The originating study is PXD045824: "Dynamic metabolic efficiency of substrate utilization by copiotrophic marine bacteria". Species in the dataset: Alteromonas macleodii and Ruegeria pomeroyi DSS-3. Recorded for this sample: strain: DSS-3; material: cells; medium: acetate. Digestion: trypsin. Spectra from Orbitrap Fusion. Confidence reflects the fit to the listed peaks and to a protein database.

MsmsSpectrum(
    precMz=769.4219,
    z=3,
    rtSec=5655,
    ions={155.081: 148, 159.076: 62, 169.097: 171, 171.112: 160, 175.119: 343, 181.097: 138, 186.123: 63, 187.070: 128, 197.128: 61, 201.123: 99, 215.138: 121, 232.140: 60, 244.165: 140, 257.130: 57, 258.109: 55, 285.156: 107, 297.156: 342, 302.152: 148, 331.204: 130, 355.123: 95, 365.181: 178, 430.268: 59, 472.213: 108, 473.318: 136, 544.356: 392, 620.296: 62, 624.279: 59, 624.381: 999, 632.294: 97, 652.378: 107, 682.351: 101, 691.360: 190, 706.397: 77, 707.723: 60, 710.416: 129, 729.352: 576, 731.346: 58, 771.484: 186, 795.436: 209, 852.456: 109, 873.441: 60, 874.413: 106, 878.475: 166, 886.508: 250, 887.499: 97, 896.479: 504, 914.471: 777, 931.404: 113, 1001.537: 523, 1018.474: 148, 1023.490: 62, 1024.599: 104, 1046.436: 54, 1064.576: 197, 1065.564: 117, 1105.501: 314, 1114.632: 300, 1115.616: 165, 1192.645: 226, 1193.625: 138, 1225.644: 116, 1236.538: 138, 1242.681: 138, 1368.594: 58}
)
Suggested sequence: ADERPLLTPAQIDDNIAGIRK
Estimated confidence: 99%
Mods: none
Calculated mass: 2305.2390 Da
Explained intensity: 36%
Bonds covered: 12 of 20
Protein match: Tyrosine--tRNA ligase (tyrS, Q5LQK5)
Position in protein: 89-109
Organism: Ruegeria pomeroyi
Neutral mass: 2305.244 Da
Residues the ladder does not order: A1-D2, E3-R4, P5-L6, P9-A10, N15-I16, G18-K21
Peak annotations: a2 159.076, b2 187.070, internal PAQ 297.156, b4 472.213, y4 473.318, y5 544.356, b6 682.351, y7 771.484, b7 795.436, b16-NH3^2 873.441, b8-H2O 878.475, y8 886.508, b8 896.479, y9 1001.537, b10 1064.576, y10 1114.632, b11 1192.645, y11-NH3 1225.644, y11 1242.681